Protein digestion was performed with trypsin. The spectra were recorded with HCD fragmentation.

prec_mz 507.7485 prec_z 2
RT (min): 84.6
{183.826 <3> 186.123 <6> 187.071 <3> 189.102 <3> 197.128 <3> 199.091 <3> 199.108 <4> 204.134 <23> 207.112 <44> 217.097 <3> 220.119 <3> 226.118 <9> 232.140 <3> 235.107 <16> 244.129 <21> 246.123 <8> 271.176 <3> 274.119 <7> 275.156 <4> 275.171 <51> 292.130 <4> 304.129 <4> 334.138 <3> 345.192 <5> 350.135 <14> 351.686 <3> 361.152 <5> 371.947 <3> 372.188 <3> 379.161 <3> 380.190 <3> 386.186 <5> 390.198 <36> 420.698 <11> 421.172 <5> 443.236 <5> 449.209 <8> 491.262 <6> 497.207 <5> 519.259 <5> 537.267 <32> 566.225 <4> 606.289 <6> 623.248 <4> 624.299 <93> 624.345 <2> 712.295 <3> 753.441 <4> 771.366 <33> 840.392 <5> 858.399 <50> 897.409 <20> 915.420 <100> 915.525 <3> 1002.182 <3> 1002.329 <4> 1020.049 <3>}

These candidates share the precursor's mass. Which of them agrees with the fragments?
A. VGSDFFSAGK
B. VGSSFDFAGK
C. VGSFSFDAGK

Chosen: C (VGSFSFDAGK). Number of matched b and y ions: 7 for A, 8 for B and 10 for C.

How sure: 99%
Matched peaks: 915.420 (y9) | 624.299 (y6) | 275.171 (y3) | 858.399 (y8) | 207.112 (internal SF-CO) | 390.198 (y4) | 771.366 (y7) | 537.267 (y5) | 204.134 (y2) | 244.129 (b3) | 897.409 (y9-H2O) | 235.107 (internal SF) | 350.135 (internal SFD) | 420.698 (y8-H2O++) | 226.118 (b3-H2O) | 449.209 (y9-H2O++) | 274.119 (internal GSF-H2O) | 606.289 (y6-H2O) | 186.123 (y2-H2O) | 421.172 (internal SFDA) | 386.186 (y7++) | 840.392 (y8-H2O) | 519.259 (y5-H2O) | 292.130 (internal GSF) | 379.161 (internal GSFS) | 372.188 (y4-H2O) | 217.097 (internal SF-H2O) | 187.071 (internal DA) | 334.138 (internal FDA)